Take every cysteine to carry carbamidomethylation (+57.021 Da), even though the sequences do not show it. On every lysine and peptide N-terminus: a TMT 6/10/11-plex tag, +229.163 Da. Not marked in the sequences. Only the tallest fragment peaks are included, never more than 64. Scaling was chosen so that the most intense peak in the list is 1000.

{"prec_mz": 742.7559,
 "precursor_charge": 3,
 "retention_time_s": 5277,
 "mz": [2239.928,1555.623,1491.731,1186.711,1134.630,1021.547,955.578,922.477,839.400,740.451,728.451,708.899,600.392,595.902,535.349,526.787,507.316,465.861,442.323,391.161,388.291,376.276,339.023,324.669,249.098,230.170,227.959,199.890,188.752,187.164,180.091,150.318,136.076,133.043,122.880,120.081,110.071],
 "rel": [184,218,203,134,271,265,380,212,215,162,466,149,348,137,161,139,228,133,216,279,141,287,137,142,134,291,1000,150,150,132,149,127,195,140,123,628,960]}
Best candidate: IVSAQVQHIVFNEFLPR [probable, 90%]
Molecular formula: C101[13C]4H165N26[15N]O26; Intensity explained: 46%; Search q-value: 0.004; Protein: LD42267p (Dmel\CG10211, Q9VJ80); Organism: Drosophila melanogaster
Fragment ions: immonium H (110.071) | immonium F (120.081) | cleaved tag (230.170) | internal-FNE (391.161) | b2 (442.323) | b4 (600.392) | b5 (728.451) | y7 (922.477) | b7 (955.578) | y8 (1021.547) | y9 (1134.630)

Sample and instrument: The origin of the sample is Drosophila melanogaster. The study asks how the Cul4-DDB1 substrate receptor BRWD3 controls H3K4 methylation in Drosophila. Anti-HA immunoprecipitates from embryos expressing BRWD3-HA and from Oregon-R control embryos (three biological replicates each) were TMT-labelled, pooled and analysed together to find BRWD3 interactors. 18-24 h embryos lysed in NP40 buffer; anti-HA magnetic bead IP; methanol/chloroform precipitation, trypsin digestion, TMT10plex labelling, pooled; MudPIT (C18/SCX) nanoLC-MS/MS with data-dependent HCD on Orbitrap. Recorded for this sample: material: embryos; time: 18-24 h after egg laying; extract: anti-HA immunoprecipitation; mixed conditions: BRWD3-HA IP and Oregon-R control IP, 3 replicates each. Digestion of the proteins employed trypsin. Run on Orbitrap Fusion, fragmented with HCD.